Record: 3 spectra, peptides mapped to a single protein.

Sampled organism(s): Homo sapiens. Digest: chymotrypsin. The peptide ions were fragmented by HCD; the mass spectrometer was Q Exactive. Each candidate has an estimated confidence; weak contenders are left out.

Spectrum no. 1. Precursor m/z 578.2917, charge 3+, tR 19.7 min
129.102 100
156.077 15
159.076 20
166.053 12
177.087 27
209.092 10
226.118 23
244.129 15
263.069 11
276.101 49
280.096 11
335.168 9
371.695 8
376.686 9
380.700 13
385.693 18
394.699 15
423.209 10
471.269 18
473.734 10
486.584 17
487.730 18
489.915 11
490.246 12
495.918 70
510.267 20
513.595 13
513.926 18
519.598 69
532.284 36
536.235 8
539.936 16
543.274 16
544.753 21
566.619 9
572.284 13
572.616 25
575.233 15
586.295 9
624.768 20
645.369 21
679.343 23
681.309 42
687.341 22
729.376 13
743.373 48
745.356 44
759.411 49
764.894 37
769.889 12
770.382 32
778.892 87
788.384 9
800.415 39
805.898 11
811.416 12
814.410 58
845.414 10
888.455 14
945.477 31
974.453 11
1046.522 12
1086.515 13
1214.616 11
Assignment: ARKDSETGENIRQAAS
Confidence in the match: 99%
Interpreted peaks:
- 159.076: y2-H2O
- 177.087: y2
- 244.129: internal-KD
- 335.168: b6-H2O²⁺
- 371.695: y7-NH3²⁺
- 385.693: b7-H2O²⁺
- 394.699: b7²⁺
- 423.209: b8²⁺
- 471.269: b4
- 487.730: b9²⁺
- 532.284: y5
- 536.235: b10-NH3²⁺
- 544.753: b10²⁺
- 572.284: precursor-H2O³⁺
- 572.616: precursor-NH3³⁺
- 645.369: y6
- 679.343: b12²⁺
- 687.341: b6
- 743.373: b13²⁺
- 759.411: y7
- 769.889: b14-H2O²⁺
- 770.382: b7-H2O
- 778.892: b14²⁺
- 788.384: b7
- 805.898: b15-NH3²⁺
- 814.410: b15²⁺
- 845.414: b8
- 888.455: y8
- 945.477: y9
- 974.453: b9
- 1046.522: y10

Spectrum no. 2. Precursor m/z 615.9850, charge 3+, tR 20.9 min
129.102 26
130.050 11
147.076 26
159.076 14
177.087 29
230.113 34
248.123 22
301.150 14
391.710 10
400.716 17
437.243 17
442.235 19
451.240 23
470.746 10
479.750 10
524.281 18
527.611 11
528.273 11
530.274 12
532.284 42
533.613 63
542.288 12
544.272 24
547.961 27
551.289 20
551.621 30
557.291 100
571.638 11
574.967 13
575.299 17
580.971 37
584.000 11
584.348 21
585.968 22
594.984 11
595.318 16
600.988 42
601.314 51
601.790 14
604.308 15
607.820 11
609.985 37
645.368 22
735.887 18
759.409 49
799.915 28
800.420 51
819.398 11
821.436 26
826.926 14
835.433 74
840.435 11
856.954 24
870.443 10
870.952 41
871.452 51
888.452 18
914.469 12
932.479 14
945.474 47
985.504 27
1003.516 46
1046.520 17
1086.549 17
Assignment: LARKDSETGENIRQAAS
Confidence in the match: 99%
Interpreted peaks:
- 159.076: y2-H2O
- 177.087: y2
- 230.113: y3-H2O
- 248.123: y3
- 391.710: b7-H2O²⁺
- 400.716: b7²⁺
- 442.235: b8-H2O²⁺
- 451.240: b8²⁺
- 470.746: b9-H2O²⁺
- 479.750: b9²⁺
- 532.284: y5
- 544.272: b10²⁺
- 584.348: b5
- 609.985: precursor-H2O³⁺
- 645.368: y6
- 735.887: b13²⁺
- 759.409: y7
- 799.915: b14²⁺
- 800.420: b7
- 826.926: b15-NH3²⁺
- 835.433: b15²⁺
- 870.443: y8-H2O
- 870.952: b16²⁺
- 871.452: b16²⁺ M+1
- 888.452: y8
- 945.474: y9
- 1046.520: y10

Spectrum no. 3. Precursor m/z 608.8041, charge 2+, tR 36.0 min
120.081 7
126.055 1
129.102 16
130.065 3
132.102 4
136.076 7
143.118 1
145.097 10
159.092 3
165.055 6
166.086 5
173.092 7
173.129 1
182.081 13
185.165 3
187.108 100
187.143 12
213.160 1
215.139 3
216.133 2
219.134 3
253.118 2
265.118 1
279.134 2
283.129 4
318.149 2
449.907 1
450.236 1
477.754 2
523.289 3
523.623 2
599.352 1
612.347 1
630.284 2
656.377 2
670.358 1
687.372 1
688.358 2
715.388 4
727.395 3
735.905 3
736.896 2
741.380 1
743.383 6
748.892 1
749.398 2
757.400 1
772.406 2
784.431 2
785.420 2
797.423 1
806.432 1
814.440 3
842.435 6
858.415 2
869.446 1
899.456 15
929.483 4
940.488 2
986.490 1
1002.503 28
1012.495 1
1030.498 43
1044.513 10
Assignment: TADGERLVGMPA
Confidence in the match: 99%
Interpreted peaks:
- 145.097: a2
- 173.092: b2
- 185.165: internal-LV-CO
- 187.108: y2
- 213.160: internal-LV
- 318.149: y3
- 450.236: b9²⁺
- 630.284: b6
- 814.440: a8
- 842.435: b8
- 899.456: b9
- 929.483: y9
- 1002.503: a10
- 1012.495: b10-H2O
- 1030.498: b10
- 1044.513: y10

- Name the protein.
  Stress-70 protein, mitochondrial (HSPA9, P38646).

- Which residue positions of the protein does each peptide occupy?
  TADGERLVGMPA (94-105), LARKDSETGENIRQAAS (622-638), ARKDSETGENIRQAAS (623-638).

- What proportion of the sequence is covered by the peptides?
  4% (29 of 679 residues).